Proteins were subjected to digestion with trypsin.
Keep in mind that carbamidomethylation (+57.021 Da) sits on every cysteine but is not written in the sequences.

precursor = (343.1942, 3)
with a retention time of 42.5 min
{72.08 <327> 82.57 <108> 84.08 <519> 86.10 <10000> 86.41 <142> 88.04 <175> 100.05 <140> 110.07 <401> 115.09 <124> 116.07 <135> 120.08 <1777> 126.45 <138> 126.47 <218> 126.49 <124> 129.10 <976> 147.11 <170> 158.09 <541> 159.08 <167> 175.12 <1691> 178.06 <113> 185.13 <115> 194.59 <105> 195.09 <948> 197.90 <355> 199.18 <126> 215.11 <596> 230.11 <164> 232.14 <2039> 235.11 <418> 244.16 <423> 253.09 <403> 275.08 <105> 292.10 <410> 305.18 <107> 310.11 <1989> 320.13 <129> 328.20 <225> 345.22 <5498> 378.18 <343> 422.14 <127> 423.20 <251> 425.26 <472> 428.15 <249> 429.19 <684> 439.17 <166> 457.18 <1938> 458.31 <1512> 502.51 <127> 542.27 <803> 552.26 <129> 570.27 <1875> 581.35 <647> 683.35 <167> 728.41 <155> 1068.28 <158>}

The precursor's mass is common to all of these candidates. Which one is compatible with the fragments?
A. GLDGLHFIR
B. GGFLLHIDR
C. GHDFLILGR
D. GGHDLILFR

C, sequence GHDFLILGR.

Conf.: almost certain, 99%
Labelled peaks:
y1: 175.12
y2: 232.14
y3: 345.22
y4: 458.31
b2: 195.09
b3: 310.11
b4: 457.18
b5: 570.27
b6: 683.35
y1-NH3: 158.09
y2-NH3: 215.11
y3-NH3: 328.20
b3-H2O: 292.10
b4-H2O: 439.17
a4: 429.19
a5: 542.27
HD internal: 253.09
imm(L/I): 86.10
imm(D): 88.04
imm(H): 110.07
imm(F): 120.08